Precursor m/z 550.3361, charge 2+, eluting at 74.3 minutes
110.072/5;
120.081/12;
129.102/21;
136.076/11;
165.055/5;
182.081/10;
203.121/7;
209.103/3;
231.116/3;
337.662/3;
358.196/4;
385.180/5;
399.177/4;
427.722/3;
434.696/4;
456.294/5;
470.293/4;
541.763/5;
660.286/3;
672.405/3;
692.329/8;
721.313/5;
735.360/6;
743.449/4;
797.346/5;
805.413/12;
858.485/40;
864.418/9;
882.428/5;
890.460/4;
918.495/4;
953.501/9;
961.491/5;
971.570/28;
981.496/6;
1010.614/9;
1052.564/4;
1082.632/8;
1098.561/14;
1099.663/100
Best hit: KLWERIIAA (confident)
Elemental formula: C52H86N14O12 | Calculated mass: 1098.6550 Da | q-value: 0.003 | Organism: Homo sapiens | Precursor neutral mass: 1098.658 Da | Residues whose order the peaks leave open: E4-I7
Annotated peaks: 470.293 = b(7)²⁺, 672.405 = y(6), 858.485 = y(7), 971.570 = y(8), 1010.614 = b(8), 1099.663 = precursor

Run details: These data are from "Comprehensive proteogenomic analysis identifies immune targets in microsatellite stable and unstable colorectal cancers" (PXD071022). Biological source: Homo sapiens. Sample details: material: primary tumor tissue (colon); clinical group: colorectal adenocarcinoma; extract: HLA class I peptides (W6/32 immunoprecipitation). Protease: none. Instrument | Orbitrap Ascend.